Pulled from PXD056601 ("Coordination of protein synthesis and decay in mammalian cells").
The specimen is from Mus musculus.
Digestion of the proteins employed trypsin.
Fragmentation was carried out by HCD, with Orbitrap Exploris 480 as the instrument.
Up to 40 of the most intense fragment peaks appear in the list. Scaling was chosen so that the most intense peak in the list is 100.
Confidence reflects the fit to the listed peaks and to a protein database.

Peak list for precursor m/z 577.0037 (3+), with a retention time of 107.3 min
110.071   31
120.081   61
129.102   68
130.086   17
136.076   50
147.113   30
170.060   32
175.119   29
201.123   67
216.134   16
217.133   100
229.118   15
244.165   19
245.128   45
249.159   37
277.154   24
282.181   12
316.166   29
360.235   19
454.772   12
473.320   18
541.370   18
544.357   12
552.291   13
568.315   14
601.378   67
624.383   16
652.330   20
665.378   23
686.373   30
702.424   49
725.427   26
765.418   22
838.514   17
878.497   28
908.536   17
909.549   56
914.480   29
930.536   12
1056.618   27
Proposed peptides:
* DISKLEIDLTGALGKR | very likely
Formula: C75H133N21O25
Mass error: +6.4 ppm
Matched intensity: 28%
Cleavages seen: 10 of 15
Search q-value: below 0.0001
Organism: Mus musculus
Observed mass: 1727.989 Da
Fragment matches: 175.119 y1, 201.123 a2, 229.118 b2, 360.235 y3, 473.320 y4, 544.357 y5, 601.378 y6, 686.373 b6, 702.424 y7, 914.480 b8, 930.536 y9